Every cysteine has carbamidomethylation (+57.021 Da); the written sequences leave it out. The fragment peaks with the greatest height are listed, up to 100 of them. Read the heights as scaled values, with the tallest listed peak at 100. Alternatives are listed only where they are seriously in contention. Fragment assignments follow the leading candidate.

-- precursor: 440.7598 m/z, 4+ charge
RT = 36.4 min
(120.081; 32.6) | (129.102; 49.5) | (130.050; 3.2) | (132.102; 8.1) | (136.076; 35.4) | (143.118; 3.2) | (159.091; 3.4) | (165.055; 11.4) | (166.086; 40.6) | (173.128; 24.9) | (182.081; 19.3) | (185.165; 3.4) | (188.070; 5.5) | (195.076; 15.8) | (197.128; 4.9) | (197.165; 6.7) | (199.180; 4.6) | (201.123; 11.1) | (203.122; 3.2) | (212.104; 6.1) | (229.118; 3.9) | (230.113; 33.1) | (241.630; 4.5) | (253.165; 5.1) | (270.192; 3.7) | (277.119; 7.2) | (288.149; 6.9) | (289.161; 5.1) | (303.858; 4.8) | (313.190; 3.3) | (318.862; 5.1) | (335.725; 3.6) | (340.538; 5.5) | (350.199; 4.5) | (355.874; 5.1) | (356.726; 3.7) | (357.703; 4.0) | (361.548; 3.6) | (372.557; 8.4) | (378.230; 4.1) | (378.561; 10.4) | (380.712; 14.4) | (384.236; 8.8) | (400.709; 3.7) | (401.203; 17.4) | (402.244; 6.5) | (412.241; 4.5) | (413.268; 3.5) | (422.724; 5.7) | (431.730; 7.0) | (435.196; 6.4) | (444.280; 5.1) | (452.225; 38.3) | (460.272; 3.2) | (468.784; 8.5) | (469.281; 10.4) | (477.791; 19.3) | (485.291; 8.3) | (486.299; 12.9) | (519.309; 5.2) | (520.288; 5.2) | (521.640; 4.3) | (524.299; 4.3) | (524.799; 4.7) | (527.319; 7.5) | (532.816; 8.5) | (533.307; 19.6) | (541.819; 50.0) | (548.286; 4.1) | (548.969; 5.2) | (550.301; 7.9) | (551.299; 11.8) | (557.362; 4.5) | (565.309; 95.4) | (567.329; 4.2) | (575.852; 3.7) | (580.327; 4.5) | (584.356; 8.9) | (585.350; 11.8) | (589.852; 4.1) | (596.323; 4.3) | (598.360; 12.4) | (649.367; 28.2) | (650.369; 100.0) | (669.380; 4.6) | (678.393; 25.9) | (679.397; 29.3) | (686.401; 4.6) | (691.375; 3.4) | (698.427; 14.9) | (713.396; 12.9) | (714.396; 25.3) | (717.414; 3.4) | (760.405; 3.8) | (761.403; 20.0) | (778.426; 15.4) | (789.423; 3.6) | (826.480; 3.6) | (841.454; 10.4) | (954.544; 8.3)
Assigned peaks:
  182.081 y1 +Y
  452.225 y3 +RN
  565.309 y4 +I
  678.393 y5 +I
  356.726 b6^2+
  413.268 b7^2+ +I
  477.791 b8^2+ +E
  318.862 b8^3+
  541.819 b9^2+ +Q
  361.548 b9^3+
  598.360 b10^2+ +I
  435.196 y3-NH3
  548.286 y4-NH3
  789.423 y6-NH3
  468.784 b8-H2O^2+
  469.281 b8-NH3^2+
  532.816 b9-H2O^2+
  533.307 b9-NH3^2+
  589.852 b10-NH3^2+
  384.236 int. IRN
  136.076 imm. Y
Proposed peptide: KIAKRDIEQIIRNY
P(correct): 0.99
Mods: none; Elemental formula: C78H134N24O22; Precursor mass error: -0.2 ppm; Explained intensity: 32%; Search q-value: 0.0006; Source protein: NF-kappa-B-repressing factor (NKRF, O15226); Residues the ladder does not order: K1-D6, R12-N13

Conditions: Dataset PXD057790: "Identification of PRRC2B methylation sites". The sample was taken from Homo sapiens. The study asks whether arginines in the RG-rich regions of the human RNA-binding protein PRRC2B are methylated. HA-tagged PRRC2B was immunoprecipitated from transfected HEK 293T cells, digested with chymotrypsin and analysed by LC-MS/MS to map methylated arginines. Sample details: strain: HEK 293T; extract: chymotrypsin digest. Proteins were digested with chymotrypsin. Data were collected with HCD fragmentation on Q Exactive.